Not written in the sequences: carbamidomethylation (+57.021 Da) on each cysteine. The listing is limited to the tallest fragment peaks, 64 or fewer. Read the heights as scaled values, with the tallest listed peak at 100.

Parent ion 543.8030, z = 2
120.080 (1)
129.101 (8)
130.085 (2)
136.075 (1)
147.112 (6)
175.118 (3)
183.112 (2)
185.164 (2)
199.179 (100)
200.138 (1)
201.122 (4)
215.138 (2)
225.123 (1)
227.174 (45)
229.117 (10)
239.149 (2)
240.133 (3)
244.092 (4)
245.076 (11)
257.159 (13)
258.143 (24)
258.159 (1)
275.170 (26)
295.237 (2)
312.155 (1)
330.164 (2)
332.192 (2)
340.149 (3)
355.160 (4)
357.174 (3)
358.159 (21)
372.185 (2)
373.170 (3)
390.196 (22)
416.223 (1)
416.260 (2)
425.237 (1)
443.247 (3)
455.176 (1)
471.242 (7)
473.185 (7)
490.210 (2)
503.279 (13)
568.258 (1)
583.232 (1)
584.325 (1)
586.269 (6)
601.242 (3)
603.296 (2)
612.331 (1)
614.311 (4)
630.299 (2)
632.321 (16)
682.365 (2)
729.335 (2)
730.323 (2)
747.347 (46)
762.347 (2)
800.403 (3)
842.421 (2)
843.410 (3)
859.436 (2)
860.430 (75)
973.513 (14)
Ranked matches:
* LLIDEIDQK - 99%
Molecular formula: C48H83N11O17 | Monoisotopic mass: 1085.5968 Da | Mass error: -5.0 ppm | Explained intensity: 88% | Bond coverage: 8 of 8 | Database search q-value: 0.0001 | Protein match: CD-NTase associated protein 4-like DNA endonuclease domain-containing protein (Fjoh_1154, A5FKT7) | Location: 211-219 | Observed mass: 1085.591 Da | Stretches of unproven order: none
Interpreted peaks:
y1	147.112
y2	275.170
y3	390.196
y4	503.279
y5	632.321
y6	747.347
y7	860.430
y8	973.513
b2	227.174
b5	584.325
y1-H2O	129.101
y1-NH3	130.085
y2-H2O	257.159
y2-NH3	258.143
y3-H2O	372.185
y3-NH3	373.170
y5-H2O	614.311
y6-H2O	729.335
y6-NH3	730.323
y7-H2O	842.421
y7-NH3	843.410
a2	199.179
int. ID-CO	201.122
int. ID	229.117
int. DQ	244.092
int. DE	245.076
int. IDE-H2O	340.149
int. IDQ	357.174
int. IDE	358.159
int. LIDE	471.242
int. DEID	473.185

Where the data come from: The sample is from Flavobacterium johnsoniae UW101. The sample: strain: UW101; material: soluble fraction; extract: SDS-PAGE gel bands, trypsin digest. Proteins were proteolysed with trypsin. MS instrument: Orbitrap Fusion Lumos.